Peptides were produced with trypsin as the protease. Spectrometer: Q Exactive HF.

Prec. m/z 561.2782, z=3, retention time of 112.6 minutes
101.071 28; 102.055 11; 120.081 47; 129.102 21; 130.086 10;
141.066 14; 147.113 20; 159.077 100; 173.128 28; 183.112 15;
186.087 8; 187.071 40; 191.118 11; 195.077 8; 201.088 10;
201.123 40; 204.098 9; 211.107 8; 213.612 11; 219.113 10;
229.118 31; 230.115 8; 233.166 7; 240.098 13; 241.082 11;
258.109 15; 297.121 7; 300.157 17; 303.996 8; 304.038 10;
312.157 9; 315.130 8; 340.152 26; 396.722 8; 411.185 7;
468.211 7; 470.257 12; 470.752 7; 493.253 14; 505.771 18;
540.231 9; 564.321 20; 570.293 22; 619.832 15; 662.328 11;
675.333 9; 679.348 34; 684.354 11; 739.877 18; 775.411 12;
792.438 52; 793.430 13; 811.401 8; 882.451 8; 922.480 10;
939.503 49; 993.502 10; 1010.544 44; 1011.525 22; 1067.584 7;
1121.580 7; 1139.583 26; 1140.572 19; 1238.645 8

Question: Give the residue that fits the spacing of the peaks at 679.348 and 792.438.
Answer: Peak-to-peak difference 113.090; matches leucine or isoleucine (L/I), residue mass 113.084.

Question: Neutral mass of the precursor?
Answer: Applying (m/z − 1.00728) × 3 yields 1680.813 Da.

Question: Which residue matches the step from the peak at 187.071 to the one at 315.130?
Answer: Here the gap is 128.059, a match for glutamine (Q) with its residue mass of 128.059.

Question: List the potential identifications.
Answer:
* DAQEVEAFLDRFNK (near certain)

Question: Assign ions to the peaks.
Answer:
y1 +K 147.113
y4 +RFN 564.321
y5 +D 679.348
y6 +L 792.438
y6 2+ 396.722
y7 +F 939.503
y7 2+ 470.257
y8 +A 1010.544
y8 2+ 505.771
y9 +E 1139.583
y9 2+ 570.293
y10 +V 1238.645
y10 2+ 619.832
y11 2+ +E 684.354
b2 +DA 187.071
b3 +Q 315.130
y1-H2O 129.102
y1-NH3 130.086
y5-NH3 662.328
y6-NH3 775.411
y7-NH3 922.480
y8-NH3 993.502
y9-H2O 1121.580
y11-H2O 2+ 675.333
y12-NH3 2+ 739.877
b3-H2O 297.121
a2 159.077
int. AF-CO 191.118
int. EA 201.088
int. EV-CO 201.123
int. EV-H2O 211.107
int. AF 219.113
int. EV 229.118
int. QE-CO 230.115
int. QE-H2O 240.098
int. QE 258.109
int. VEA 300.157
imm Q 101.071
imm E 102.055
imm F 120.081

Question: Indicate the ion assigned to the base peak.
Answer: That's a2 at m/z 159.077, in other words the first 2 residues (DA), charge 1+, minus CO.

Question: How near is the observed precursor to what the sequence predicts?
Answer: The expected m/z is 561.2775, making the error +1.2 ppm.